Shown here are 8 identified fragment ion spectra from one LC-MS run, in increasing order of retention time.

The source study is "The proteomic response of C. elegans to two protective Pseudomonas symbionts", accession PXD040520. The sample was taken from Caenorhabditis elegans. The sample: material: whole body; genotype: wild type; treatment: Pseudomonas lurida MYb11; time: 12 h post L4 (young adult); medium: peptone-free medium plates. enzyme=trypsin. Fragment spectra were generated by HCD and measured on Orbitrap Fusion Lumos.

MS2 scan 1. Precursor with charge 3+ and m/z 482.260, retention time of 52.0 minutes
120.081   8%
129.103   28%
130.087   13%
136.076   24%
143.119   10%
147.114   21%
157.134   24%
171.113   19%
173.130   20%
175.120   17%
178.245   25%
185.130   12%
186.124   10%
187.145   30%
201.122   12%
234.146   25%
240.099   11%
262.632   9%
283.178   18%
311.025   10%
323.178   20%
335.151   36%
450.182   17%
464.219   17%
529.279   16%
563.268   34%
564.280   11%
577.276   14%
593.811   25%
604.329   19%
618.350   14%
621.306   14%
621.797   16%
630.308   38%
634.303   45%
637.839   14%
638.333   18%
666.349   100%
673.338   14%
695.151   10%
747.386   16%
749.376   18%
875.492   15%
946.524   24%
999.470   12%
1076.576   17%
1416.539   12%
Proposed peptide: LGAQEAKEDGLVSK, almost certain, 99%
Modifications: none | Matched intensity: 37% | Bond coverage: 9 of 13 | Protein match: Probable enoyl-CoA hydratase, mitochondrial (ech-7, Q9NEZ8) | Organism: Caenorhabditis elegans | Neutral mass: 1443.758 Da
Assignments:
mz,ion
147.114,y1
234.146,y2
618.350,y6
747.386,y7
875.492,y8
946.524,y9
637.839,y12^2+
666.349,y13^2+
171.113,b2
999.470,b10
129.103,y1-18
130.087,y1-17
529.279,y10-18^2+
593.811,y11-17^2+
143.119,a2

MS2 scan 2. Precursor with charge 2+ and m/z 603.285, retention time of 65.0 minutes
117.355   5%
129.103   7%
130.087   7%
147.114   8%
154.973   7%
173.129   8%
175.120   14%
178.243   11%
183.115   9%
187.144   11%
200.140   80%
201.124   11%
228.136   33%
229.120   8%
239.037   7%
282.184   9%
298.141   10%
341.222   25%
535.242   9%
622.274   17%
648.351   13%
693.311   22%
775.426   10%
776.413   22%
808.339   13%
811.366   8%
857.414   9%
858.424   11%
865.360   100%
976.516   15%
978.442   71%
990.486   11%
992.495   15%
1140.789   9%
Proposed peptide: NLLGDASSDEGK, almost certain, 99%
Modifications: none | Matched intensity: 62% | Bond coverage: 7 of 11 | Protein match: Zygote defective protein 9 (zyg-9, G5EEM5) | Organism: Caenorhabditis elegans | Neutral mass: 1204.555 Da
Assignments:
mz,ion
147.114,y1
535.242,y5
622.274,y6
693.311,y7
808.339,y8
865.360,y9
978.442,y10
228.136,b2
341.222,b3
129.103,y1-18
130.087,y1-17
200.140,a2

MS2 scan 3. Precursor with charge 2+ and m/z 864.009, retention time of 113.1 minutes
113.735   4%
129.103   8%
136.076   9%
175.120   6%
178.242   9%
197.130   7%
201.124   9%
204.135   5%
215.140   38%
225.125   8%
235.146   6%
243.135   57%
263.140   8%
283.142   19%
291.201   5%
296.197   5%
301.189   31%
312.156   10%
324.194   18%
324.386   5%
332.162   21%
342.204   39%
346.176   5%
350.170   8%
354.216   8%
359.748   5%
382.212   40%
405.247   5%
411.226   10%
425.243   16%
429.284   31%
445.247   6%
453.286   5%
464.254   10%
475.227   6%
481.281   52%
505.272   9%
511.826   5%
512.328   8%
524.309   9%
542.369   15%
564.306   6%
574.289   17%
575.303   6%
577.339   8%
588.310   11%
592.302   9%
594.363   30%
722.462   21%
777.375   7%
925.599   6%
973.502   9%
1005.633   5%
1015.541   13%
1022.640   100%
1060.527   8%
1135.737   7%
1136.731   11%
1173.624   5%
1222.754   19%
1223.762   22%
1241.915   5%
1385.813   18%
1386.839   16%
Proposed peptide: EIVYSIPANVVIKPGK, almost certain, 99%
Modifications: none | Matched intensity: 71% | Bond coverage: 10 of 15 | Protein match: Intermediate filament protein ifb-1 (ifb-1, Q19289) | Organism: Caenorhabditis elegans | Neutral mass: 1726.003 Da
Assignments:
mz,ion
204.135,y2
301.189,y3
429.284,y4
542.369,y5
925.599,y9
1022.640,y10
511.826,y10^2+
1135.737,y11
1222.754,y12
1385.813,y13
243.135,b2
342.204,b3
505.272,b4
592.302,b5
129.103,y1-18
225.125,b2-18
324.194,b3-18
574.289,b5-18
215.140,a2
564.306,a5
201.124,int. SI
235.146,int. VY-28
263.140,int. VY
283.142,int. PAN
332.162,int. VYS-18
350.170,int. VYS
382.212,int. PANV
481.281,int. PANVV
594.363,int. PANVVI
136.076,Imm-Y
1223.762,y12 isotope

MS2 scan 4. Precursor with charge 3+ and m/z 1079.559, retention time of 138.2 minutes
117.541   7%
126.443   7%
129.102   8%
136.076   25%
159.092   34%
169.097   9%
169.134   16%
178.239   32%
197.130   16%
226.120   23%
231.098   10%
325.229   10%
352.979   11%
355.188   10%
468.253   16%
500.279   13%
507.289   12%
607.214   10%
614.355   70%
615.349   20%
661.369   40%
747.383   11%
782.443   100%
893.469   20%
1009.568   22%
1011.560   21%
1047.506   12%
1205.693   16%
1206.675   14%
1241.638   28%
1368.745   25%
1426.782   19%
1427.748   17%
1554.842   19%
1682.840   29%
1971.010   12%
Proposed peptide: AINKPVIDGTPVYWPASWTETQPAPQLEK, highly likely, 90%
Modifications: none | Matched intensity: 68% | Bond coverage: 8 of 28 | Protein match: CUB-like domain-containing protein (CELE_F55G11.2, Q9XUD8) | Organism: Caenorhabditis elegans | Neutral mass: 3235.655 Da
Assignments:
mz,ion
614.355,y5
782.443,y7
1011.560,y9
1241.638,y11
1682.840,y15
1009.568,b10
1205.693,b12
1368.745,b13
1554.842,b14
129.102,y1-18
500.279,y4-17
893.469,y8-17
507.289,b5-17
169.097,int. PA
169.134,int. PV-28
197.130,int. PV
226.120,int. QP
231.098,int. TE
136.076,Imm-Y
159.092,Imm-W

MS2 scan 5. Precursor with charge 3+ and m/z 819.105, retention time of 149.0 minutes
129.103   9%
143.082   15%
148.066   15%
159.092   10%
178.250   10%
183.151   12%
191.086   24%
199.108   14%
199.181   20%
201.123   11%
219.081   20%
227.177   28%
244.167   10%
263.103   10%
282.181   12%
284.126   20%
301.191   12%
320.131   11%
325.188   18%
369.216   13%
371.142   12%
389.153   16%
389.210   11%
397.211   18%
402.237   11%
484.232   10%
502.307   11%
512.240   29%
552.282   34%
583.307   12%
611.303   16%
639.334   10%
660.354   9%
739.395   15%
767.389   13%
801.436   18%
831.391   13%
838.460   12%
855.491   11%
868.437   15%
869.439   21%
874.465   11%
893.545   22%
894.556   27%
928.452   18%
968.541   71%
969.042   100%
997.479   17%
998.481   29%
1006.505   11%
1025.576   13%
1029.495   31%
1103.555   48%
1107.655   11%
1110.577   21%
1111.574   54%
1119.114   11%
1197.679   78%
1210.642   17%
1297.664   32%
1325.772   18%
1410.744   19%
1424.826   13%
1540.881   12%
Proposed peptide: SMTSLPEGIDVKPLLTELETGPK, almost certain, 99%
Modifications: none | Matched intensity: 38% | Bond coverage: 10 of 22 | Protein match: TOG domain-containing protein (gcn-1, B3CJ34) | Organism: Caenorhabditis elegans | Neutral mass: 2454.293 Da
Assignments:
mz,ion
244.167,y2
301.191,y3
402.237,y4
874.465,y8
1197.679,y11
1325.772,y12
855.491,y16^2+
968.541,y18^2+
1119.114,y21^2+
219.081,b2
320.131,b3
129.103,y1-18
389.153,b4-18
191.086,a2
284.126,int. PEG
397.211,int. LPEG
512.240,int. PEGID
611.303,int. PEGIDV
969.042,y18^2+ isotope

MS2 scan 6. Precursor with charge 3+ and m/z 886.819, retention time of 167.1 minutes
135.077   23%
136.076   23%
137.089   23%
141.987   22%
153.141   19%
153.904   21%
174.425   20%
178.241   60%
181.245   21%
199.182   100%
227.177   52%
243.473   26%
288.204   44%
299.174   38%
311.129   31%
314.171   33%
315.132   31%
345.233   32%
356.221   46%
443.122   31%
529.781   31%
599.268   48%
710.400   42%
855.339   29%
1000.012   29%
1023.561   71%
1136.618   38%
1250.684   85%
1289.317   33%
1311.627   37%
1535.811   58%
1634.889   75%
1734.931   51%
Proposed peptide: IIEAAEGQIVVDGINLAEIGLHDLR, highly likely, 90%
Modifications: none | Matched intensity: 51% | Bond coverage: 8 of 24 | Protein match: Multidrug resistance-associated protein 1 (mrp-4, G5EFP3) | Organism: Caenorhabditis elegans | Neutral mass: 2657.435 Da
Assignments:
mz,ion
288.204,y2
710.400,y6
1023.561,y9
1250.684,y11
1535.811,y14
1634.889,y15
227.177,b2
356.221,b3
199.182,a2
299.174,int. GQI
314.171,int. IEA
315.132,int. EGQ

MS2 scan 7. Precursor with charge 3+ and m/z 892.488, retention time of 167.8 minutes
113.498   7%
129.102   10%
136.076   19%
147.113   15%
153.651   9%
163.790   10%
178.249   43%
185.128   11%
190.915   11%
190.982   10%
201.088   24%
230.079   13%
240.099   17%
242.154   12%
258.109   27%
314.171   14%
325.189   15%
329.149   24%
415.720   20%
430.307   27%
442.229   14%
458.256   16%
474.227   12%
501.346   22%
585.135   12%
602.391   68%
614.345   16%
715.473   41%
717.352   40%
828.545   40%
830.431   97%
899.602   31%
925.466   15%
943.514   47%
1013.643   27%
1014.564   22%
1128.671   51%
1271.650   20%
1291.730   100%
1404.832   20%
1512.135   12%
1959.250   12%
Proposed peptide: TDKETAAILAEQIYDNALITAGLIK, almost certain, 99%
Modifications: none | Matched intensity: 81% | Bond coverage: 16 of 24 | Protein match: Histidine kinase/HSP90-like ATPase domain-containing protein (hsp-75, Q2L6Y6) | Organism: Caenorhabditis elegans | Neutral mass: 2674.442 Da
Assignments:
mz,ion
147.113,y1
430.307,y4
501.346,y5
602.391,y6
715.473,y7
828.545,y8
899.602,y9
1013.643,y10
1128.671,y11
1291.730,y12
1404.832,y13
474.227,b4
717.352,b7
830.431,b8
415.720,b8^2+
943.514,b9
1014.564,b10
1271.650,b12
129.102,y1-18
185.128,int. AI
201.088,int. AE
230.079,int. DN
240.099,int. EQ-18
242.154,int. QI
258.109,int. EQ
314.171,int. LAE
329.149,int. AEQ
136.076,Imm-Y

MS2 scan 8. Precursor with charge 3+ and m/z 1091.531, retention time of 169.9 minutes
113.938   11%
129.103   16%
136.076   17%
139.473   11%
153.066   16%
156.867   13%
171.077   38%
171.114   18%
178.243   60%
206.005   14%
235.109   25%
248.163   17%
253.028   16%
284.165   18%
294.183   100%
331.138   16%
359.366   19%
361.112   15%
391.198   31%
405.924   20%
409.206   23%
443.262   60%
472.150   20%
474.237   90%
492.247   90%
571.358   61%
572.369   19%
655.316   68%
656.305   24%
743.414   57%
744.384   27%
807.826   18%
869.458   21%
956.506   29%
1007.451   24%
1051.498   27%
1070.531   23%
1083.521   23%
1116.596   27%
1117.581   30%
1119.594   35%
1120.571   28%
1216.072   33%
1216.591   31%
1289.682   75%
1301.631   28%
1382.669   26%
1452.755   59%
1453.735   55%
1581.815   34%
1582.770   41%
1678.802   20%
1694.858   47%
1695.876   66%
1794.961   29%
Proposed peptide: (pyro)-QPLSTYAVENMDFVLEYGLYNVGDKPAQK, highly likely, 90%
Modifications: cyclisation to pyroglutamate on the N-terminus | Matched intensity: 47% | Bond coverage: 10 of 28 | Protein match: Translocon-associated protein subunit beta (trap-2, Q22169) | Organism: Caenorhabditis elegans | Neutral mass: 3271.571 Da
Assignments:
mz,ion
443.262,y4
571.358,y5
743.414,y7
956.506,y9
1119.594,y10
1289.682,y12
1452.755,y13
1581.815,y14
1694.858,y15
409.206,b4
129.103,y1-18
391.198,b4-18
492.247,b5-18
655.316,b6-18
656.305,b6-17
294.183,a3
171.114,int. AV
235.109,int. YA
136.076,Imm-Y